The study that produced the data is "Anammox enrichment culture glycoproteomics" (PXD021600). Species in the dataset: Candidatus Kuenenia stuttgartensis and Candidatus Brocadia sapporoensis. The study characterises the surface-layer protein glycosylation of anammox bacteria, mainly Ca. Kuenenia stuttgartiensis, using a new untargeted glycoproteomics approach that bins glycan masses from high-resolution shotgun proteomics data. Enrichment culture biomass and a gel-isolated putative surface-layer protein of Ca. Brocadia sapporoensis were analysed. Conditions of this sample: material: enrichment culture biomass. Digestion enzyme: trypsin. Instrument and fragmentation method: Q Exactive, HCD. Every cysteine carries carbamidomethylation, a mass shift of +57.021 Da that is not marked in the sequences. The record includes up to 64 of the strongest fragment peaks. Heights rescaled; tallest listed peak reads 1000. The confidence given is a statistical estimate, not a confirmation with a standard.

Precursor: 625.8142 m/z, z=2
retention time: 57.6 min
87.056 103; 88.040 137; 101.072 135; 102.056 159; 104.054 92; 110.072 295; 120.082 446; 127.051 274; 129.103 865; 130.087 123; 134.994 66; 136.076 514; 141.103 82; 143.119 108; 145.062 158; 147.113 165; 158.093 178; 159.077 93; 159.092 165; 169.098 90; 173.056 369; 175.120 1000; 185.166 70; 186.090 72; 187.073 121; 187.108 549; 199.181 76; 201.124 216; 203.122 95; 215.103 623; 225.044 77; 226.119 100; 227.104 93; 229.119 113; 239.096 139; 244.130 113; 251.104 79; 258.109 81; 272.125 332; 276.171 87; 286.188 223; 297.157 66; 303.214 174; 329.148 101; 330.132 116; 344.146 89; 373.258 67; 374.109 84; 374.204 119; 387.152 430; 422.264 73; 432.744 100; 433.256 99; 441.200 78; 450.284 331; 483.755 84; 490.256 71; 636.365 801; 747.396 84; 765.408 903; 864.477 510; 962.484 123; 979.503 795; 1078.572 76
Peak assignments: y1+ = 175.12, y2+ = 303.21, y3+ = 450.28, y4+ = 636.37, y5+ = 765.41, y6+ = 864.48, y6++ = 432.74, y7+ = 979.50, y7++ = 490.26, y8+ = 1078.57, b2+ = 173.06, b3+ = 272.13, b4+ = 387.15, y1-NH3+ = 158.09, y2-NH3+ = 286.19, y3-NH3+ = 433.26, y5-H2O+ = 747.40, y5-H2O++ = 374.20, y7-NH3+ = 962.48, a2+ = 145.06, a3+ = 244.13, DV-CO internal = 187.11, VE-CO internal = 201.12, DV internal = 215.10, VE internal = 229.12, FK internal = 276.17, DVD internal = 330.13, DVE internal = 344.15, imm D = 88.04, imm E = 102.06, imm F = 120.08, imm W = 159.09
Candidates, best first:
- GDVDVEWFKR - firm
PTMs: none
Formula: C57H83N15O17
Precursor mass error: +3.8 ppm
Cleavages seen: 8 of 9
Order not fixed by the main ion series: G1-D2